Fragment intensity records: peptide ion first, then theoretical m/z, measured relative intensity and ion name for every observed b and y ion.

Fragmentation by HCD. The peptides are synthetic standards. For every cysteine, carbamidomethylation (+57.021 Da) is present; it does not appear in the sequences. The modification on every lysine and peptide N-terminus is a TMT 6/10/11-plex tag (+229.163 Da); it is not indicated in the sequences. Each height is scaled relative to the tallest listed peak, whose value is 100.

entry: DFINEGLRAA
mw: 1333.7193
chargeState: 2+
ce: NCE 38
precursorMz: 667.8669
masses: [161.092, 317.193, 345.197, 430.277, 487.299, 492.266, 587.825, 605.350, 616.341, 623.343, 719.393, 730.384, 843.468, 848.435, 905.457, 990.537, 1018.541]
heights: [14, 12, 100, 4, 61, 66, 22, 35, 6, 4, 30, 12, 9, 18, 33, 39, 7]
ann: ["y2", "y3", "b1", "y4", "y5", "b2", "b8^2", "b3", "y6", "b9^2", "b4", "y7", "y8", "b5", "b6", "y9", "b7"]

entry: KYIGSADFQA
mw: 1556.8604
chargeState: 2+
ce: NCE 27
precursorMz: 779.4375
masses: [218.114, 365.182, 504.318, 539.837, 587.428, 597.350, 670.884, 695.299, 734.914, 750.491, 863.576, 920.597, 1007.629, 1078.666, 1193.693, 1340.761]
heights: [8, 3, 6, 7, 5, 100, 30, 1, 53, 4, 4, 1, 2, 2, 7, 4]
ann: ["y2", "y3", "b5^2", "b6^2", "b1", "b7^2", "b8^2", "y7", "b9^2", "b2", "b3", "b4", "b5", "b6", "b7", "b8"]

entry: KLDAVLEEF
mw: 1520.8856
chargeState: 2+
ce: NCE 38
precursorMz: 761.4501
masses: [166.086, 295.129, 443.792, 493.326, 549.868, 587.428, 614.389, 678.911, 700.512, 815.539, 886.576, 985.645, 1098.729, 1227.771]
heights: [20, 2, 86, 100, 45, 8, 33, 9, 2, 16, 14, 11, 3, 2]
ann: ["y1", "y2", "b4^2", "b5^2", "b6^2", "b1", "b7^2", "b8^2", "b2", "b3", "b4", "b5", "b6", "b7"]

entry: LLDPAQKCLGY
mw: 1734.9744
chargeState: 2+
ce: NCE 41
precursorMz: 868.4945
masses: [343.254, 456.338, 571.365, 612.889, 668.418, 692.905, 739.455, 749.447, 867.514, 869.475, 997.534, 1068.571, 1165.624, 1280.651, 1393.735]
heights: [50, 22, 100, 3, 3, 3, 9, 2, 5, 19, 6, 3, 24, 3, 3]
ann: ["b1", "b2", "b3", "b7^2", "b4", "b8^2", "b5", "b9^2", "b6", "y5", "y6", "y7", "y8", "y9", "y10"]

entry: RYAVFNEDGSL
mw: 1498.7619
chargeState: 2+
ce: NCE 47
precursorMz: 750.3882
masses: [132.102, 219.134, 386.271, 433.758, 490.779, 549.335, 555.301, 612.814, 620.372, 719.440, 866.509, 980.552, 1224.621]
heights: [100, 52, 93, 39, 63, 28, 18, 28, 71, 54, 20, 29, 10]
ann: ["y1", "y2", "b1", "b5^2", "b6^2", "b2", "b7^2", "b8^2", "b3", "b4", "b5", "b6", "b8"]

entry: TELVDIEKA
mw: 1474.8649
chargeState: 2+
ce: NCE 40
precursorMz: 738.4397
masses: [331.218, 447.313, 460.260, 573.345, 576.355, 672.413, 689.440, 787.440, 804.466, 900.524, 903.535, 1016.619, 1029.567]
heights: [46, 49, 100, 59, 28, 25, 34, 65, 16, 9, 7, 3, 7]
ann: ["b1", "y2", "b2", "b3", "y3", "b4", "y4", "b5", "y5", "b6", "y6", "y7", "b7"]

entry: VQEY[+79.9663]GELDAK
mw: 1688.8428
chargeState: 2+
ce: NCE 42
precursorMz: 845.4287
masses: [329.239, 376.276, 447.313, 457.297, 562.340, 586.340, 675.424, 804.466, 829.369, 861.488, 886.391, 1015.434, 1104.518, 1128.518, 1243.545, 1314.582]
heights: [57, 34, 100, 36, 18, 30, 13, 4, 6, 10, 4, 9, 3, 2, 11, 1]
ann: ["b1", "y1", "y2", "b2", "y3", "b3", "y4", "y5", "b4", "y6", "b5", "b6", "y7", "b7", "b8", "b9"]

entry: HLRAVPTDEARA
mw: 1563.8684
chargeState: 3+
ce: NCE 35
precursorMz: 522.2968
masses: [246.156, 317.193, 318.711, 354.229, 380.185, 403.764, 446.236, 560.327, 561.263, 624.849, 660.367, 662.310, 707.451, 759.363, 806.520, 858.432, 929.469]
heights: [18, 55, 24, 93, 39, 63, 46, 78, 14, 32, 11, 31, 23, 100, 20, 10, 7]
ann: ["y2", "y3", "b3^2", "b4^2", "y7^2", "b5^2", "y4", "b8^2", "y5", "b9^2", "b10^2", "y6", "b4", "y7", "b5", "y8", "y9"]